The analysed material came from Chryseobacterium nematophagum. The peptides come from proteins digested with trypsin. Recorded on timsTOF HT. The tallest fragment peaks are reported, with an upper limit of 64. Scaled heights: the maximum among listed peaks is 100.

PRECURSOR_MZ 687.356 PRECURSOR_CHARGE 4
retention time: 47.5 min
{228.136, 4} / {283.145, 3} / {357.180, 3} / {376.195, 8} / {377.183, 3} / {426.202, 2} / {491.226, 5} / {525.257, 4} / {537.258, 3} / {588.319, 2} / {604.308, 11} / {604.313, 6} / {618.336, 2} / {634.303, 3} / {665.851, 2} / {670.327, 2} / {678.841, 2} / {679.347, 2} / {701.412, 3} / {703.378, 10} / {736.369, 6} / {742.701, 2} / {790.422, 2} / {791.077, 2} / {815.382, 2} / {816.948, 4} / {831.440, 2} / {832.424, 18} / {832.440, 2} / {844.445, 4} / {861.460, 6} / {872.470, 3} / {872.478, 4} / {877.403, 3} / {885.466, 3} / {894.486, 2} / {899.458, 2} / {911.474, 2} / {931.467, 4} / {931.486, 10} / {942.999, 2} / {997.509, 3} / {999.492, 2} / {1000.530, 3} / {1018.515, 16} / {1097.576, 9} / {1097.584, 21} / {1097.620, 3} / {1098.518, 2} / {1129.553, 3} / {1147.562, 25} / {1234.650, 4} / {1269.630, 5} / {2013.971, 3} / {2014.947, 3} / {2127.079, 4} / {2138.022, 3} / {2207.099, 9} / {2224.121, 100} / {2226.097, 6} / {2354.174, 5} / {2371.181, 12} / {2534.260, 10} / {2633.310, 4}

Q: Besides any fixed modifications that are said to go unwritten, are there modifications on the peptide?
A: No, none.

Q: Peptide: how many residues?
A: It contains 22 residues.

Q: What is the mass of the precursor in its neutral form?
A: The m/z less the proton mass (1.00728), all multiplied by 4, is 2745.395 Da.

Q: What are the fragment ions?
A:
588.319 → y4
701.412 → y5 +L
872.470 → y7 +NG
1000.530 → y8 +Q
1097.584 → y9 +P
1234.650 → y10 +H
816.948 → y13^2 +WVL
885.466 → y14^2 +H
2127.079 → y17 +NEN
2224.121 → y18 +P
2371.181 → y19 +F
791.077 → y19^3
2534.260 → y20 +Y
2633.310 → y21 +V
665.851 → y11-NH3^2
2207.099 → y18-NH3
2354.174 → y19-NH3
537.258 → int NHWV

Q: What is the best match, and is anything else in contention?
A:
- LVYFPNENHWVLHPQNGLVWQR (prob. 99%)
Likely co-fragmented peptide: NIESVEVIDGSGR, charge 2, m/z 687.85; its peaks: b2 228.136, b3 357.180, y4 376.195, y6 604.308, y7 703.378, y9 931.486, y10 1018.515, y11 1147.562